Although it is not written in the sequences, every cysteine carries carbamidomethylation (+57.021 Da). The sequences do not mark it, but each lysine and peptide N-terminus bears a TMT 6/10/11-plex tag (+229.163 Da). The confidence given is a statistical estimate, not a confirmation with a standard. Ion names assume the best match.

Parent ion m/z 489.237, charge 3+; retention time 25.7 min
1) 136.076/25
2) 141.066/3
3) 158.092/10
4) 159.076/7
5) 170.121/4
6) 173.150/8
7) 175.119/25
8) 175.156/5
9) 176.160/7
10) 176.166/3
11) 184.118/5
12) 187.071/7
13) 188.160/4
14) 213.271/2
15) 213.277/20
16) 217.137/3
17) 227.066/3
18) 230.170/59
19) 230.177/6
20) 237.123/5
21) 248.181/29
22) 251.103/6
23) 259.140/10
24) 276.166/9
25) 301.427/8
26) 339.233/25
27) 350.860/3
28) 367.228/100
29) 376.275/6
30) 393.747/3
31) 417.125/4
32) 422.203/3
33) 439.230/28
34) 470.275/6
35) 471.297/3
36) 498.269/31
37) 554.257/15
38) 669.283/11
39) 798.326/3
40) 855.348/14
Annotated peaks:
  175.12 y1 +R
  276.17 y2 +T
  439.23 y3 +Y
  554.26 y4 +D
  669.28 y5 +D
  798.33 y6 +E
  855.35 y7 +G
  367.23 b1 +H
  184.12 b1++
  498.27 b2 +M
  158.09 y1-NH3
  259.14 y2-NH3
  422.20 y3-NH3
  339.23 a1
  470.28 a2
  159.08 internal-GE-CO
  187.07 internal-GE
  417.13 internal-GEDD
  136.08 Y immonium
  230.17 intact tag
Hits:
#1 HMLGEDDYTR, secure
Formula: C59[13C]4H97N16[15N]O21S
Backbone bonds with an ion: 9 of 9
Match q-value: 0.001
Source protein: Disks large homolog 2 (Dlg2, Q91XM9)
Order not shown by the fragments: none

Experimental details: The origin of the sample is Mus musculus. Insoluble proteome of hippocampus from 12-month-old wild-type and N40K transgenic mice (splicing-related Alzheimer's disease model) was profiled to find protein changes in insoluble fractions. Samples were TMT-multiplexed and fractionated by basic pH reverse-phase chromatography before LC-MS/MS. Proteins were subjected to digestion with trypsin. These are HCD spectra acquired on Q Exactive HF.